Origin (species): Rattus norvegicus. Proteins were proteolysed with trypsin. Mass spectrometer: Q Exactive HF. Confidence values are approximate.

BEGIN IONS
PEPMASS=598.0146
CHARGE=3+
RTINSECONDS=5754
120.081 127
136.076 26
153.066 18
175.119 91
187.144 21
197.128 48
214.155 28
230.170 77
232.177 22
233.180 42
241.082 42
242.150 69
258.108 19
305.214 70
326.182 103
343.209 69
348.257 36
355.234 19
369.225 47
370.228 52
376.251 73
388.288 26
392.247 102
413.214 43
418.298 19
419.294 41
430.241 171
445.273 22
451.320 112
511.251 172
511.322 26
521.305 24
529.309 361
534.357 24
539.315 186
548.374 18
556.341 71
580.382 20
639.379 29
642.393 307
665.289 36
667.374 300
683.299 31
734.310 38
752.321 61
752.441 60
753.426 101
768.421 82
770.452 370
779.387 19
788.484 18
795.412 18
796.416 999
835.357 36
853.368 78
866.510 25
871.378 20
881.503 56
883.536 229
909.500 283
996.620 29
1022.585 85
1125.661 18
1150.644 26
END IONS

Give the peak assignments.
mz,ion
120.081,imm. F
175.119,y1
214.155,LQ-CO internal
242.150,LQ internal
258.108,QE internal
305.214,whole tag
326.182,y3-NH3
343.209,y3
355.234,ILQ internal
392.247,b1
413.214,y4-NH3
430.241,y4
511.322,a2
521.305,b2-H2O
529.309,y5
539.315,b2
639.379,a3
642.393,y6
667.374,b3
752.441,y7-H2O
753.426,y7-NH3
768.421,a4
770.452,y7
779.387,b4-NH3
796.416,b4
866.510,y8-NH3
881.503,a5
883.536,y8
909.500,b5
996.620,y9
1022.585,b6
1125.661,y10
1150.644,b7

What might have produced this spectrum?
[TMTpro]-SFQEILQIVSPAR
Conf.: near certain

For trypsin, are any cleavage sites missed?
Zero missed sites.